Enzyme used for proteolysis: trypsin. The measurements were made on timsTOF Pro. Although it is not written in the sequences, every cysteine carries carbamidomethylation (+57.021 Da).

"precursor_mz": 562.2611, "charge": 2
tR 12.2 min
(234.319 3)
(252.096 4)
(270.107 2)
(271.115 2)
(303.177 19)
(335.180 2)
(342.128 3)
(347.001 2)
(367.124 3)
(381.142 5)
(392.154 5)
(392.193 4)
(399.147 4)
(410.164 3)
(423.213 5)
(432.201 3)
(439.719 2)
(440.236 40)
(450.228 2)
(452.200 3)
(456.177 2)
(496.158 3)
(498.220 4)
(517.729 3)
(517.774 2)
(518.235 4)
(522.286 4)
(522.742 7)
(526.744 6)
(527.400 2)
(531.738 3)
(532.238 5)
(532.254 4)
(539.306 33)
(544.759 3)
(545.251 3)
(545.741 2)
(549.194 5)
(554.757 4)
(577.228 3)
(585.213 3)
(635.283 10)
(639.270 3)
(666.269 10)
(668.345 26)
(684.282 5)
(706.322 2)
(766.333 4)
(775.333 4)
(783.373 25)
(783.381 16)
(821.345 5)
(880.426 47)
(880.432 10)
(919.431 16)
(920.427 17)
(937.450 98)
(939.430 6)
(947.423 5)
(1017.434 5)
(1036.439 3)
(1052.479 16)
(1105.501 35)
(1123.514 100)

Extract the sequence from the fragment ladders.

Precursor (2+) at m/z 562.2611: neutral mass 1122.508 Da.

y series, reading in from the C-terminus, initial value water plus a proton (19.018):
y2 303.177: +284.159 = a gap that could be Q + R
y3 440.236: +137.059 = H
y4 539.306: +99.070 = V
y5 668.345: +129.039 = E
y6 783.373: +115.028 = D
y7 880.426: +97.053 = P
y8 937.450: +57.024 = G
y9 1052.479: +115.029 = D
The last y ion falls 71.04 short of MH+, which corresponds to A

b series (read from the N-terminus; start 1.007, a proton):
b? 456.177: +455.170 = a gap (residues unknown)
b? 585.213: +129.036 = E
b? 684.282: +99.069 = V
b? 821.345: +137.063 = H
The gap from the last b ion to the whole peptide (MH+, less water) is 284.16, which corresponds to a gap that could be Q + R

That gives ADGPDEVH(284.159 Da); these steps do not settle the rest.

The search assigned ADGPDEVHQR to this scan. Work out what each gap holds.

284.159 Da is QR, whose residues add up to 284.160.
Its calculated mass is 1122.505 Da, and the precursor gives 1122.508.

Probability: 0.99
Fragment ions: parent+ = 1123.514 | y8+ = 937.450 | y7+ = 880.426 | y3+ = 440.236 | y4+ = 539.306 | y5+ = 668.345 | y6+ = 783.373 | y2+ = 303.177 | y8-NH3+ = 920.427 | y9+ = 1052.479 | y8-H2O+ = 919.431 | b7-H2O+ = 666.269 | y9++ = 526.744 | y3-NH3+ = 423.213 | b8+ = 821.345 | b7+ = 684.282 | y6++ = 392.193 | y9-NH3++ = 518.235 | y4-NH3+ = 522.286 | b6+ = 585.213 | internal PDE = 342.128 | y7-NH3++ = 432.201 | y9-H2O++ = 517.729 | internal DGP = 270.107 | b5+ = 456.177